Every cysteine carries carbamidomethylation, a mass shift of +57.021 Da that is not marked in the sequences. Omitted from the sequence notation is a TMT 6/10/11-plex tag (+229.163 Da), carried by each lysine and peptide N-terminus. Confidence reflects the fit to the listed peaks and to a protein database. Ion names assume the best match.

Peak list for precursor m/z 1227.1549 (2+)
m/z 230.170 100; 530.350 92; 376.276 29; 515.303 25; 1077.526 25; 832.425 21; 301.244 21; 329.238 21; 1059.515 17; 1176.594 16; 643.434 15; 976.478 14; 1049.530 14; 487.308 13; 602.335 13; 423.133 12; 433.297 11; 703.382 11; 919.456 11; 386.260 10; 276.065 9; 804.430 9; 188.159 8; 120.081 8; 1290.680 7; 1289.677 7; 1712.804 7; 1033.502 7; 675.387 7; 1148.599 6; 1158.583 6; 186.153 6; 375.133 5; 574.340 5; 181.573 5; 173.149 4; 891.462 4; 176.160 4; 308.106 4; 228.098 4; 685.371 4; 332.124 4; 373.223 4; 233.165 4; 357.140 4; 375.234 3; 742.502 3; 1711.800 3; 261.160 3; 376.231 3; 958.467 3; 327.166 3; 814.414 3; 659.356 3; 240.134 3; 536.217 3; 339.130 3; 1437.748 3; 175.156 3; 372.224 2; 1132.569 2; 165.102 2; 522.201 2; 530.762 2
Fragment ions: 376.276 = y1 +K | 433.297 = y2 +G | 530.350 = y3 +P | 643.434 = y4 +L | 742.502 = y5 +V | 329.238 = b1 +V | 386.260 = b2 +G | 515.303 = b3 +E | 602.335 = b4 +S | 703.382 = b5 +T | 832.425 = b6 +E | 919.456 = b7 +S | 976.478 = b8 +G | 1077.526 = b9 +T | 1176.594 = b10 +V | 1289.677 = b11 +I | 1711.800 = b14 +FCD | 685.371 = b5-18 | 814.414 = b6-18 | 958.467 = b8-18 | 1059.515 = b9-18 | 1158.583 = b10-18 | 301.244 = a1 | 487.308 = a3 | 574.340 = a4 | 675.387 = a5 | 804.430 = a6 | 891.462 = a7 | 1049.530 = a9 | 1148.599 = a10 | 233.165 = int. IF-28 | 261.160 = int. IF | 276.065 = int. CD | 308.106 = int. FC | 375.133 = int. CDV | 423.133 = int. FCD | 522.201 = int. FCDV | 536.217 = int. IFCD | 120.081 = imm(F) | 230.170 = cleaved tag | 1290.680 = b11 isotope
Candidates:
  VGESTESGTVIFCDVLPGK: 99%
Modified residues: only the fixed ones
Formula: C102[13C]8H179N23[15N]2O35S
Share of listed intensity explained: 87%
Cleavages seen: 16 of 18
Protein match: Ubiquitin carboxyl-terminal hydrolase CYLD (Cyld, Q80TQ2)
Residues: 240-258
Organism: Mus musculus
Neutral mass: 2452.295 Da
Residues the ladder does not order: F12-D14

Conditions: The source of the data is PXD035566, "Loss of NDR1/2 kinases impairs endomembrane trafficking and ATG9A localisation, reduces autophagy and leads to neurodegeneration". Material from Mus musculus was analysed. Recorded for this sample: strain: C57BL/6J background; material: hippocampus; time: postnatal day 20; extract: total proteome (phospho-enrichment flow-through), high-pH reversed-phase fraction; tmt mix: 5 control and 5 Ndr1/2 double knockout hippocampi; fraction: high-pH fraction 4. Proteolysis: trypsin. Measured on Orbitrap Eclipse (HCD).